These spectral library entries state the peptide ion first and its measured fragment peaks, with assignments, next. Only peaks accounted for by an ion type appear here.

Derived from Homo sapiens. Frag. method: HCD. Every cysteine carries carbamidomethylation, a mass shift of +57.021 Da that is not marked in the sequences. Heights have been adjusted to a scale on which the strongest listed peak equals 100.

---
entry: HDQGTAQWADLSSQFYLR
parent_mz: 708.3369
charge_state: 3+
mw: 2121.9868
mzs: [159.091, 175.119, 187.071, 200.102, 201.123, 216.098, 229.118, 253.093, 288.202, 300.153, 363.139, 373.150, 451.266, 521.210, 539.221, 592.244, 598.337, 610.255, 721.298, 726.395, 738.315, 813.426, 882.453, 900.454, 924.400, 1013.547, 1110.455, 1128.570, 1199.603]
intensities: [99, 37, 17, 11, 19, 6, 6, 19, 17, 18, 11, 17, 14, 13, 14, 10, 32, 36, 17, 10, 100, 46, 11, 84, 10, 38, 37, 64, 24]
label: ["imm(W)", "y1", "internal AD", "internal AQ", "internal LS", "internal SQ", "internal DL", "b2", "y2", "internal ADL", "b3-H2O", "internal WAD", "y3", "b5-H2O", "b5", "b6-H2O", "y4", "b6", "b7-NH3", "y5", "b7", "y6", "y7-H2O", "y7", "b8", "y8", "b10", "y9", "y10"]
Assignment confidence: confident

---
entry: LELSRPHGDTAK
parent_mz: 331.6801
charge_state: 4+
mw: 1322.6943
mzs: [110.071, 129.102, 130.086, 147.112, 201.122, 215.138, 218.149, 243.133, 319.199, 361.195, 432.226, 432.721, 475.740, 484.749, 491.245, 541.292]
intensities: [20, 82, 59, 53, 12, 68, 10, 17, 37, 36, 10, 12, 12, 100, 31, 21]
label: ["imm(H)", "y1-H2O", "y1-NH3", "y1", "y2-NH3", "a2", "y2", "b2", "y3", "y10 3+", "y8-H2O 2+", "y8-NH3 2+", "y9-H2O 2+", "y9 2+", "y5", "y10 2+"]
Assignment confidence: confident

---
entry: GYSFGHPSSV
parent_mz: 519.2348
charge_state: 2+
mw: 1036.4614
mzs: [110.071, 118.086, 120.081, 136.075, 157.097, 167.081, 167.092, 185.092, 187.107, 193.097, 195.087, 205.118, 221.092, 223.107, 235.118, 251.102, 254.113, 272.124, 290.113, 292.150, 308.124, 342.155, 371.192, 389.202, 409.186, 429.187, 508.251, 526.265, 583.282, 621.276, 631.258, 649.273, 730.351, 799.375, 817.383]
intensities: [20, 4, 5, 63, 3, 1, 9, 7, 4, 100, 6, 5, 15, 1, 5, 1, 3, 3, 4, 2, 4, 10, 3, 26, 1, 24, 3, 2, 9, 2, 2, 1, 6, 2, 17]
label: ["imm(H)", "y1", "imm(F)", "imm(Y)", "internal PS-CO", "internal PS-H2O", "internal GH-CO", "internal PS", "y2-H2O", "a2", "internal GH", "y2", "b2", "internal YS-CO", "internal HP", "internal YS", "internal PSS-H2O", "internal PSS", "b3-H2O", "y3", "b3", "internal FGH", "y4-H2O", "y4", "internal HPSS", "internal SFGH", "y5-H2O", "y5", "y6", "a6", "b6-H2O", "b6", "y7", "y8-H2O", "y8"]
Assignment confidence: confident

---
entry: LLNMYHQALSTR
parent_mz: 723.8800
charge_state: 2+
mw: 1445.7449
mzs: [110.072, 136.076, 158.094, 175.120, 183.113, 199.181, 201.125, 227.176, 228.135, 341.219, 363.201, 406.725, 476.283, 547.322, 610.801, 675.383, 812.441, 975.514, 1106.546, 1220.582]
intensities: [37, 83, 8, 63, 11, 22, 17, 21, 16, 49, 13, 21, 11, 46, 12, 58, 100, 71, 19, 23]
label: ["imm(H)", "imm(Y)", "y1-NH3", "y1", "internal LS-H2O", "a2", "internal LS", "b2", "internal LN", "b3", "y3", "y7 2+", "y4", "y5", "y10 2+", "y6", "y7", "y8", "y9", "y10"]
Assignment confidence: confident

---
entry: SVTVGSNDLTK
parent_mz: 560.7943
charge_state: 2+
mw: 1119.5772
mzs: [129.102, 130.086, 147.112, 159.112, 173.128, 183.112, 187.107, 201.123, 230.149, 244.129, 248.160, 270.144, 288.154, 317.108, 361.243, 369.212, 374.130, 459.229, 476.272, 508.274, 590.315, 677.346, 716.354, 734.365, 833.434, 916.473, 934.481]
intensities: [4, 1, 3, 77, 45, 4, 30, 13, 2, 1, 8, 36, 15, 2, 6, 8, 5, 2, 2, 1, 4, 9, 7, 100, 15, 2, 25]
label: ["y1-H2O", "y1-NH3", "y1", "a2", "internal VT-CO", "internal VT-H2O", "b2", "internal VT", "y2-H2O", "internal VGS", "y2", "b3-H2O", "b3", "internal SND", "y3", "b4-H2O", "internal GSND", "y9-NH3 2+", "y4", "y10-H2O 2+", "y5", "y6", "y7-H2O", "y7", "y8", "y9-H2O", "y9"]
Assignment confidence: confident

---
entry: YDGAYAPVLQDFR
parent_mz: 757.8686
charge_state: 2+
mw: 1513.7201
mzs: [120.081, 136.075, 169.133, 173.055, 175.119, 197.128, 207.112, 235.106, 244.092, 251.102, 279.098, 292.128, 305.160, 322.187, 336.118, 379.160, 389.143, 407.154, 437.214, 437.741, 553.298, 565.271, 678.353, 777.423, 857.456, 874.476, 945.514, 1108.576, 1236.628]
intensities: [10, 66, 5, 2, 20, 6, 6, 8, 18, 8, 14, 13, 2, 40, 37, 13, 5, 14, 2, 5, 2, 3, 6, 3, 5, 100, 40, 35, 11]
label: ["imm(F)", "imm(Y)", "internal PV-CO", "internal DG", "y1", "internal PV", "internal AY-CO", "internal AY", "internal QD", "a2", "b2", "internal GAY", "y2-NH3", "y2", "b3", "a4", "b4-H2O", "b4", "y3", "y7 2+", "internal PVLQD", "y4", "y5", "y6", "y7-NH3", "y7", "y8", "y9", "y11"]
Assignment confidence: confident